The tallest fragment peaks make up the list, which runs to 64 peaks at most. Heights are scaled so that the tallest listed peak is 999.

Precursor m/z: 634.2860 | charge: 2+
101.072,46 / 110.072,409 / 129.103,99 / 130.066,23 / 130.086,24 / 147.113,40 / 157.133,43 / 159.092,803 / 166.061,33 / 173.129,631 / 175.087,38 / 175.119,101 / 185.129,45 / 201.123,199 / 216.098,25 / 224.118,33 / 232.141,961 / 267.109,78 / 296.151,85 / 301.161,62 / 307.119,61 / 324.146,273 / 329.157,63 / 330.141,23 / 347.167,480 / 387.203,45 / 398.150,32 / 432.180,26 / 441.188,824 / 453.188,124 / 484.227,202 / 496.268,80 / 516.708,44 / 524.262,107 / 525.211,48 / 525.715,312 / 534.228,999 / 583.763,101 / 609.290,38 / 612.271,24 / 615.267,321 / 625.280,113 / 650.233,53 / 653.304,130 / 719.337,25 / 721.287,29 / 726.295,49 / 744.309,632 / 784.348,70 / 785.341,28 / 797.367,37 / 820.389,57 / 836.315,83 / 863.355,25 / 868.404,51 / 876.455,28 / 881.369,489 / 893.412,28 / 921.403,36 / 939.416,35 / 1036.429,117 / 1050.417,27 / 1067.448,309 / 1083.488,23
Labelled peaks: 175.12 -> y1, 232.14 -> y2, 347.17 -> y3, 484.23 -> y4, 615.27 -> y5, 744.31 -> y6, 881.37 -> y7, 441.19 -> y7++, 1067.45 -> y8, 534.23 -> y8++, 583.76 -> y9++, 201.12 -> b2, 387.20 -> b3, 524.26 -> b4, 653.30 -> b5, 784.35 -> b6, 921.40 -> b7, 1036.43 -> b8, 329.16 -> y3-H2O, 330.14 -> y3-NH3, 726.30 -> y6-H2O, 863.36 -> y7-H2O, 432.18 -> y7-H2O++, 1050.42 -> y8-NH3, 525.72 -> y8-NH3++, 173.13 -> a2, 496.27 -> a4, 893.41 -> a7, 625.28 -> precursor-H2O++, 267.11 -> internal-HE, 296.15 -> internal-WH-CO, 324.15 -> internal-WH, 398.15 -> internal-HEM, 453.19 -> internal-WHE, 110.07 -> H immonium, 159.09 -> W immonium, 785.34 -> b6 iso1
ID: TVWHEMHN(+0.98)GR, probability 0.99
Mods: deamidation on N8
Chemical formula: C54H78N18O16S
Calculated monoisotopic mass: 1266.5564 Da
Matched intensity: 89%
Backbone bonds with an ion: 9 of 9
Neutral mass: 1266.557 Da
Order not fixed by the main ion series: none

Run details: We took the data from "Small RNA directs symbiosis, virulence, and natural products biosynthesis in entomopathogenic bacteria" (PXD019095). The origin of the sample is Photorhabdus laumondii. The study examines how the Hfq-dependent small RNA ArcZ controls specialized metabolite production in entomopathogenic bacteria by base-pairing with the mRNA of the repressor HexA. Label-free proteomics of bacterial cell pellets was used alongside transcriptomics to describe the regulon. Protein cleavage by trypsin. The mass spectrometer used for acquisition was Q Exactive.